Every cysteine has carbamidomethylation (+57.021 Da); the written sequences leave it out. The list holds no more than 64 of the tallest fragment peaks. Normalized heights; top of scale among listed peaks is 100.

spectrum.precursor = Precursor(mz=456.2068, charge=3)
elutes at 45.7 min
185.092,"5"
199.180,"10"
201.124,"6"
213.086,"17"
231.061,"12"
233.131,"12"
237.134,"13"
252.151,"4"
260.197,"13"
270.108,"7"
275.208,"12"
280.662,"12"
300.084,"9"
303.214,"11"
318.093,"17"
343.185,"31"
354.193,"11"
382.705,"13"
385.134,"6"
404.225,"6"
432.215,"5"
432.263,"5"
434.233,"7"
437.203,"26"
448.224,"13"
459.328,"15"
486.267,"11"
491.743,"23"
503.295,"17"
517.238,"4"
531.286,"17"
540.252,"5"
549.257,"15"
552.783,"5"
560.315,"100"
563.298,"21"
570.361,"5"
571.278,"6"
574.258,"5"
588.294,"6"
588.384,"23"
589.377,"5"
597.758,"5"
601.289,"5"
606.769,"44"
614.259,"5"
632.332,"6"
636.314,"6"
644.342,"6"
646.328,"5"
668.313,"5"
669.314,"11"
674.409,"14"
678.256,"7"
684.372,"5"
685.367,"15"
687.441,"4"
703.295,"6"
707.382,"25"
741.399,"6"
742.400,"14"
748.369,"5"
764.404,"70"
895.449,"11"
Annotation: y2 +RK (303.214) | y3 +E (432.263) | y4 +A (503.295) | y4^2 (252.151) | y5 +G (560.315) | y5^2 (280.662) | y6 +F (707.382) | y6^2 (354.193) | y7 +G (764.404) | y7^2 (382.705) | y8 +M (895.449) | y8^2 (448.224) | y9^2 +S (491.743) | y10^2 +N[Deamidated] (549.257) | y11^2 +D (606.769) | b3 +GPD (270.108) | b4 +N[Deamidated] (385.134) | y4-17 (486.267) | y10-18^2 (540.252) | y11-18^2 (597.758) | internal-PD-28 (185.092) | internal-PD (213.086) | internal-DN[Deamidated] (231.061) | internal-DN[Deamidated]S-18 (300.084) | internal-DN[Deamidated]S (318.093)
Top candidate: GPDN[Deamidated]SMGFGAERK
Reliability: near certain, 99%
Chemical formula: C56H87N17O21S | Monoisotopic mass: 1365.5983 Da | Precursor mass error: +0.2 ppm | Source protein: Cold shock domain-containing protein E1 (CSDE1, O75534) | Position in protein: 778-790 | Organism: Homo sapiens | Residues whose order the peaks leave open: G1-P2, R12-K13

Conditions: The origin of the sample is Homo sapiens. The sample: run type: fraction series; material: cell lysate tryptic digest; method: 2D SCX-RP UHPLC-MS/MS, long gradients; fraction: SCX 50 mM salt step. Proteins were digested with trypsin. Peptides were fragmented with HCD.